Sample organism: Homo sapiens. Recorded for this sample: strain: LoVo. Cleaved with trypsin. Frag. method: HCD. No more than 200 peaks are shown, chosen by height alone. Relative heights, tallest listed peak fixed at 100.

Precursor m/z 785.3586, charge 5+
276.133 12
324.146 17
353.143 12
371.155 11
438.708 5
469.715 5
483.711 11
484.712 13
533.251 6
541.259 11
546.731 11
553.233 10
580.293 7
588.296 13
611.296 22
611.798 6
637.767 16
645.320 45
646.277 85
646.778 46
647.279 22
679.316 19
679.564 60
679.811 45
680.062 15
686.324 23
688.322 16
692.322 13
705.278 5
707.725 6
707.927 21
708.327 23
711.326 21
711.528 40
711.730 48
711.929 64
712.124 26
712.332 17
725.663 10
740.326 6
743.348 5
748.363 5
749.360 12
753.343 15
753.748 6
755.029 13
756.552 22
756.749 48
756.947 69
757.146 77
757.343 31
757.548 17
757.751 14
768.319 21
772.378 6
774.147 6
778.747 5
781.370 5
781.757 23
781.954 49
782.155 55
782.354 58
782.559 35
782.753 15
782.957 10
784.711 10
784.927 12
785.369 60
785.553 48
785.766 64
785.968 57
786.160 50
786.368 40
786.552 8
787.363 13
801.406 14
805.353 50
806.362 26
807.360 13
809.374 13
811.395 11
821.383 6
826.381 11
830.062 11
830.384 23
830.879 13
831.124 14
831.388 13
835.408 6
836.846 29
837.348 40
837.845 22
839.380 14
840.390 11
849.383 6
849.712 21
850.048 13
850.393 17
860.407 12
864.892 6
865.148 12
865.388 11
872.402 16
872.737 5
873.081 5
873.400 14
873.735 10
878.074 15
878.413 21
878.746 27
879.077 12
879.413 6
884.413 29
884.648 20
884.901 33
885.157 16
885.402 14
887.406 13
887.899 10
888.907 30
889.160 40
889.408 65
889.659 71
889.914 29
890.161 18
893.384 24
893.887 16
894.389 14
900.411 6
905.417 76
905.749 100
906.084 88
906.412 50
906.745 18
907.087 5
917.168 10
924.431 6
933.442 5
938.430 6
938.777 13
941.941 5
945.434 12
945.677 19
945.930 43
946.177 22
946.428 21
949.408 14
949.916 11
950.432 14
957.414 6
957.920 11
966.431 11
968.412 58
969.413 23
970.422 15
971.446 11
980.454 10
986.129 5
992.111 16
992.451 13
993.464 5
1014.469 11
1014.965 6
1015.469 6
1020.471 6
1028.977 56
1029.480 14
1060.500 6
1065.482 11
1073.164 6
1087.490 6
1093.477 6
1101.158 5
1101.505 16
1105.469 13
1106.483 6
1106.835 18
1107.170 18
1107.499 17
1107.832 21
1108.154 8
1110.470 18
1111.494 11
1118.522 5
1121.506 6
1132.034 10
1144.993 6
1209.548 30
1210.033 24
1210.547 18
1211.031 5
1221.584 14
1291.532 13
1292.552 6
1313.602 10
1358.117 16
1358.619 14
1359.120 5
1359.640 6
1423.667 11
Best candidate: GSPEPHTMIC[Carbamidomethyl]VPAKEDFLQLHEDWHYC[Carbamidomethyl]GPQESK
Match confidence: 90%
Also possible: none found
Mods: carbamidomethylation on C10 and carbamidomethylation on C27 | Mass error: +0.4 ppm | Explained intensity: 37% | Protein match: Ribonucleases P/MRP protein subunit POP1 (POP1, Q99575) | Location: 867-899 | Species: Homo sapiens | Residues whose order the peaks leave open: G1-E4, P5-H6, P12-A13, K14-E15, F17-L18, E22-D23, P29-K33
Annotated peaks: [(588.296, "y5"), (645.320, "y6 +G"), (805.353, "y7 +C[Carbamidomethyl]"), (968.412, "y8 +Y"), (484.712, "y8^2"), (1105.469, "y9 +H"), (553.233, "y9^2"), (1291.532, "y10 +W"), (646.277, "y10^2"), (768.319, "y12^2 +ED"), (836.846, "y13^2 +H"), (893.384, "y14^2 +L"), (957.414, "y15^2 +Q"), (1087.490, "y17^2 +FL"), (1144.993, "y18^2 +D"), (849.383, "y20^3 +KE"), (905.417, "y22^3 +PA"), (938.430, "y23^3 +V"), (1073.164, "y26^3 +MIC[Carbamidomethyl]"), (1106.835, "y27^3 +T"), (371.155, "b4"), (837.348, "b8"), (950.432, "b9 +I"), (1110.470, "b10 +C[Carbamidomethyl]"), (1209.548, "b11 +V"), (878.074, "b23^3"), (1093.477, "b27^3"), (637.767, "y10-NH3^2"), (353.143, "b4-H2O"), (546.731, "b10-H2O^2"), (1359.640, "b13-H2O"), (809.374, "b15-NH3^2"), (1060.500, "b19-H2O^2"), (781.757, "p-H2O^5"), (781.954, "p-NH3^5"), (541.259, "internal-PAKED"), (580.293, "internal-PHTMI"), (646.778, "y10^2 iso1"), (647.279, "y10^2 iso2"), (782.155, "p-NH3^5 iso1"), (782.354, "p-NH3^5 iso2"), (782.559, "p-NH3^5 iso3"), (806.362, "y7 iso1"), (807.360, "y7 iso2"), (878.413, "b23^3 iso1"), (878.746, "b23^3 iso2"), (879.077, "b23^3 iso3"), (893.887, "y14^2 iso1"), (894.389, "y14^2 iso2"), (905.749, "y22^3 iso1"), (906.084, "y22^3 iso2"), (906.412, "y22^3 iso3"), (957.920, "y15^2 iso1"), (969.413, "y8 iso1"), (970.422, "y8 iso2"), (1107.170, "y27^3 iso1"), (1107.499, "y27^3 iso2"), (1107.832, "y27^3 iso3"), (1210.547, "b11 iso1")]